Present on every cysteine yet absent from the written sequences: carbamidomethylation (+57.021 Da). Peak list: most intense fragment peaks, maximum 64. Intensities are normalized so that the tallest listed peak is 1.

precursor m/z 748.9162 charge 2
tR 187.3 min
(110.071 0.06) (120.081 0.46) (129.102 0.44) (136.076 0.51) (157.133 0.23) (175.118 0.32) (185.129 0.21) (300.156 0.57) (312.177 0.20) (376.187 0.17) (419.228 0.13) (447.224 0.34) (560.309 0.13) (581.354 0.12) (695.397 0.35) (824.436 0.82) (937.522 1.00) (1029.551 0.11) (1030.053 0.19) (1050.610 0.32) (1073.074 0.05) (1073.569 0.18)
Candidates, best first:
  ALDFLLENGLVHR 99%
Modified residues: none
Chemical formula: C68H109N19O19
Theoretical neutral mass: 1495.8147 Da
Precursor mass error: +2.1 ppm
Share of listed intensity explained: 79%
Bonds covered: 9 of 12
Species: Pseudomonas putida
Observed mass: 1495.818 Da
Order not shown by the fragments: A1-L2, G9-V11
Ions assigned:
(110.071 0.06)(imm. H) (120.081 0.46)(imm. F) (129.102 0.44)(?) (136.076 0.51)(?) (157.133 0.23)(a_2) (175.118 0.32)(y_1) (185.129 0.21)(b_2) (300.156 0.57)(b_3) (312.177 0.20)(y_2) (376.187 0.17)(int. LDF) (419.228 0.13)(a_4) (447.224 0.34)(b_4) (560.309 0.13)(b_5) (581.354 0.12)(y_5) (695.397 0.35)(y_6) (824.436 0.82)(y_7) (937.522 1.00)(y_8) (1029.551 0.11)(?) (1030.053 0.19)(?) (1050.610 0.32)(y_9) (1073.074 0.05)(?) (1073.569 0.18)(?)

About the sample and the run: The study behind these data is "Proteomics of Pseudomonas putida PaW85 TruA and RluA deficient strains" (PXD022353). Origin (species): Pseudomonas putida KT2440. Recorded for this sample: strain: PaW85 (KT2440 isogenic); material: whole cells; genotype: truA deletion; medium: M9 glucose + casamino acids; time: mid-log phase. The proteins were cleaved with trypsin. Acquisition instrument: LTQ Orbitrap XL.